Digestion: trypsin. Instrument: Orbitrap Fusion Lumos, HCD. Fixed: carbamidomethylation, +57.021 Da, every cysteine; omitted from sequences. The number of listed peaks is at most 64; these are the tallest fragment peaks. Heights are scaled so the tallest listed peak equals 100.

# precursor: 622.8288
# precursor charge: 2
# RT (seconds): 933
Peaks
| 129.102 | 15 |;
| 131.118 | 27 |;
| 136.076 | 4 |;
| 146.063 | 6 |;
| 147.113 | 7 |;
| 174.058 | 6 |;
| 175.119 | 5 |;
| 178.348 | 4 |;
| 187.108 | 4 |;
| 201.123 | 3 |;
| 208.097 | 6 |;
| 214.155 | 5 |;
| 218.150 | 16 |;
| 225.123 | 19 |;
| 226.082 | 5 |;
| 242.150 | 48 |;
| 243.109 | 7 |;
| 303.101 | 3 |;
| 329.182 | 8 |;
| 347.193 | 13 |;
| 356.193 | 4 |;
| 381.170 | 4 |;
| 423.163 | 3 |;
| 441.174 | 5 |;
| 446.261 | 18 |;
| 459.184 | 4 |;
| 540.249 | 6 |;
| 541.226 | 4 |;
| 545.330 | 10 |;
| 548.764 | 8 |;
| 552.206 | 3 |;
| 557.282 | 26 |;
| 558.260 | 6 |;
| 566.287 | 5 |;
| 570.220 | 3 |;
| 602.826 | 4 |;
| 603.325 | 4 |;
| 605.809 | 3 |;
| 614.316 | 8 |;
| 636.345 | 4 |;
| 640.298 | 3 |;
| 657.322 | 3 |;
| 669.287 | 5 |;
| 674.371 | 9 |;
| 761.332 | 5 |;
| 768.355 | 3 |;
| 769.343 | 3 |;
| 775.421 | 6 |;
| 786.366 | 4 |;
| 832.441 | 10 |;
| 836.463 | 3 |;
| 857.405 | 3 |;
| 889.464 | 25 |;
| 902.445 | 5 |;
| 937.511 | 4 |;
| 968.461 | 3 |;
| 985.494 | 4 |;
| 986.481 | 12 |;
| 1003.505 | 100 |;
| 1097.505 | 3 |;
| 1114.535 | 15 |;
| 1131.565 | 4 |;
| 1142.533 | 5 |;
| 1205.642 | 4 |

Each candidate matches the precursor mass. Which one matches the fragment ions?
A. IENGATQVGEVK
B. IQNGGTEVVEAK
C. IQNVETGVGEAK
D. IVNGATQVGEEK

B (IQNGGTEVVEAK).

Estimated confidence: 99%
Annotated peaks:
- 129.102: y1-H2O
- 147.113: y1
- 201.123: y2-NH3
- 214.155: a2
- 218.150: y2
- 225.123: b2-NH3
- 242.150: b2
- 243.109: QN internal
- 329.182: y3-H2O
- 347.193: y3
- 356.193: b3
- 446.261: y4
- 545.330: y5
- 557.282: y11-H2O^2
- 566.287: y11^2
- 614.316: parent-NH3^2
- 674.371: y6
- 775.421: y7
- 832.441: y8
- 889.464: y9
- 985.494: y10-H2O
- 986.481: y10-NH3
- 1003.505: y10
- 1114.535: y11-NH3
- 1131.565: y11